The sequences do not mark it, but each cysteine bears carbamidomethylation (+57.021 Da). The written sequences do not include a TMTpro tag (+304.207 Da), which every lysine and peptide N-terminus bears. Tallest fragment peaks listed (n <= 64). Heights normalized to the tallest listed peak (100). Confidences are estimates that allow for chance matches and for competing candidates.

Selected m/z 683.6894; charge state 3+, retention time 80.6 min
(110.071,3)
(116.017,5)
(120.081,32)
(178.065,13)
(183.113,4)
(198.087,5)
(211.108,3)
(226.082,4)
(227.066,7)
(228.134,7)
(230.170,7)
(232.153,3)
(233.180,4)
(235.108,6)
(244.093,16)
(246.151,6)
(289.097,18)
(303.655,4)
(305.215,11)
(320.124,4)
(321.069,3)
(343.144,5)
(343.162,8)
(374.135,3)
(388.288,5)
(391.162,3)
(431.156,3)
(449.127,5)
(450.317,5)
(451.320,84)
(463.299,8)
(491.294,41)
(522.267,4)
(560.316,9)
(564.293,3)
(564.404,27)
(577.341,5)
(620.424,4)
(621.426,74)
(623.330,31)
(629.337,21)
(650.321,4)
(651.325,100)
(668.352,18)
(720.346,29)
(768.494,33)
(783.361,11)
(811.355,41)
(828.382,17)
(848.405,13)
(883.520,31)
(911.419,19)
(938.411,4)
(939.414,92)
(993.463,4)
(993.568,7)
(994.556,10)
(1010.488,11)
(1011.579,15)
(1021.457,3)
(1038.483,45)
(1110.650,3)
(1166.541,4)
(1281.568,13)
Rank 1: WCCQVQDFGLK, probability 99%
Mods: only the fixed ones
Chemical formula: C79[13C]14H143N19[15N]4O24S2
Theoretical neutral mass: 2048.0469 Da
Mass error: -0.3 ppm
Matched intensity: 78%
From protein: F-box/LRR-repeat protein 16 (Fbxl16, Q5MJ12)
Location: 406-416
Species: Rattus norvegicus
Measured neutral mass: 2048.046 Da
Fragment assignments: imm. F = 120.081 | internal-QV = 228.134 | internal-QD = 244.093 | internal-CQ = 289.097 | whole tag = 305.215 | internal-DFG = 320.124 | internal-CC = 321.069 | internal-VQD = 343.162 | internal-QDF = 391.162 | internal-CCQ = 449.127 | y1 = 451.320 | a1 = 463.299 | b1 = 491.294 | y2 = 564.404 | y3 = 621.426 | a2 = 623.330 | b2 = 651.325 | y4 = 768.494 | a3 = 783.361 | b3 = 811.355 | y5 = 883.520 | a4 = 911.419 | b4 = 939.414 | y6-H2O = 993.568 | y6-NH3 = 994.556 | a5 = 1010.488 | y6 = 1011.579 | b5-NH3 = 1021.457 | b5 = 1038.483 | y7 = 1110.650 | b6 = 1166.541 | b7 = 1281.568

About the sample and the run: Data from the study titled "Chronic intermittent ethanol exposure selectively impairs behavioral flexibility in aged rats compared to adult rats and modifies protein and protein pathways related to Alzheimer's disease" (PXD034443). Sample origin: Rattus norvegicus. Recorded for this sample: material: hippocampus; time: young adult (8 weeks old at start); tmt mix: ethanol gavage and water gavage rats; fraction: 11. Protease used: trypsin. MS instrument: Q Exactive HF.